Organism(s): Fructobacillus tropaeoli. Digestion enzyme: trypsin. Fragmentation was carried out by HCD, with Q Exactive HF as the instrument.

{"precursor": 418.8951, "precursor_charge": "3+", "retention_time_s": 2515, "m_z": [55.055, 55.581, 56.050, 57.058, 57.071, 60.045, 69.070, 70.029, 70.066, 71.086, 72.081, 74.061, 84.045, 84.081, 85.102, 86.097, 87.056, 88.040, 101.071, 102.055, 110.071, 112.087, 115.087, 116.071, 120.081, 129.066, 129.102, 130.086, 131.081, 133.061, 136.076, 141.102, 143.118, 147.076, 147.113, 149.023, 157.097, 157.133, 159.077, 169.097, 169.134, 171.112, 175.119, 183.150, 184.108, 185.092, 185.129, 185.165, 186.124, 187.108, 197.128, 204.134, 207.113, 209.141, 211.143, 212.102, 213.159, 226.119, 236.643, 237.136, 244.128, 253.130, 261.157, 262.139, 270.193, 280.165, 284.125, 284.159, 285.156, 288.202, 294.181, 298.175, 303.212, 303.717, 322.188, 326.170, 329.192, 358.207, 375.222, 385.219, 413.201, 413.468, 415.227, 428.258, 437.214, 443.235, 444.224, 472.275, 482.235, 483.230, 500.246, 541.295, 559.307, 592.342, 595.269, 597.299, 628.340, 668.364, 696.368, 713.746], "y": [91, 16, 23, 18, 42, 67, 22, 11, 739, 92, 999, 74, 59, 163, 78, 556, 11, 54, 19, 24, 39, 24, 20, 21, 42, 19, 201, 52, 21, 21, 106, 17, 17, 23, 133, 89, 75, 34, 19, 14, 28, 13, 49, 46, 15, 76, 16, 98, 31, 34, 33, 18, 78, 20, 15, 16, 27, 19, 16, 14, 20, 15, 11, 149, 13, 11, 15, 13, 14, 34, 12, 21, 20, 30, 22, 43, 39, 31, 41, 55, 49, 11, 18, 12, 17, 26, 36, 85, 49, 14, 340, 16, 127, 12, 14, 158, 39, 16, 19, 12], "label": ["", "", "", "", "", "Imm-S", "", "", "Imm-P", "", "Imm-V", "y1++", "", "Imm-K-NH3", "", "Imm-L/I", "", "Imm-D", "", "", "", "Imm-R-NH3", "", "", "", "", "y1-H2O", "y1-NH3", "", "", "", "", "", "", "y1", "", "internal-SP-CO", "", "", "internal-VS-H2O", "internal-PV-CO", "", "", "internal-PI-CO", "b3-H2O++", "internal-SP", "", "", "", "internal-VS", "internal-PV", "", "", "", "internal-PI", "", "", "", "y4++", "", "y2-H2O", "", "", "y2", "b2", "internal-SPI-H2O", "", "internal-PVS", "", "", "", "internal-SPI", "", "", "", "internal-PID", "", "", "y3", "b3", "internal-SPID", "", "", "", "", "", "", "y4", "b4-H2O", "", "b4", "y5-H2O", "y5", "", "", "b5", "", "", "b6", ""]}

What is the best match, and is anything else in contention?
RIDDPVSPIDK (99%)

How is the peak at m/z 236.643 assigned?
m/z 236.643 = y4++; the last 4 residues (PIDK), charge 2+.

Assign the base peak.
That peak, m/z 72.081, is Imm-V: the immonium ion of valine.

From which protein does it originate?
Probable potassium transport system protein Kup (kup, A0A3F3H1F0), residues 676 to 686.

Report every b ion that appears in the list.
b2, b3, b4, b5 and b6.